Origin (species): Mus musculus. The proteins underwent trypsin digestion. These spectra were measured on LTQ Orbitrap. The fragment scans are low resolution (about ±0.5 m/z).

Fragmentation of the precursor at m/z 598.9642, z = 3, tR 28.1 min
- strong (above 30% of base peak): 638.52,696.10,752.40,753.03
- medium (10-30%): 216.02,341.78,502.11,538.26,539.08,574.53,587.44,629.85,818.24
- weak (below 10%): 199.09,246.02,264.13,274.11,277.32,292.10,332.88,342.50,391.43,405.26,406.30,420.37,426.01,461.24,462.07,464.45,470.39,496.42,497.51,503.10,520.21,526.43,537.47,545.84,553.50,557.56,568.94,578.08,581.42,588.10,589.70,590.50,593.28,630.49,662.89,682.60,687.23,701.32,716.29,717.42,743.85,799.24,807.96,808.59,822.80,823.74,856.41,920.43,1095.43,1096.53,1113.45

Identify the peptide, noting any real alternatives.
C[Carbamidomethyl]MIDQAHQEER[Label:13C(6)]PIR[Label:13C(6)], probability 99%

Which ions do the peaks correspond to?
y(4) = 553.50; y(5) 2+ = 341.78; y(7) 2+ = 470.39; y(9) 2+ = 574.53; y(10) 2+ = 638.52; y(11) 2+ = 696.10; y(12) 2+ = 752.40; y(13) 2+ = 818.24; b(2) = 292.10; b(3) = 405.26; b(4) = 520.21; b(9) = 1113.45; a(2) = 264.13; b(4)-H2O or y(12) 3+ = 502.11; y(8) 2+ or b(13) 3+ = 539.08; b(3) isotope = 406.30

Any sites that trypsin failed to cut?
No site was missed.

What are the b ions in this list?
b2, b3, b4 and b9.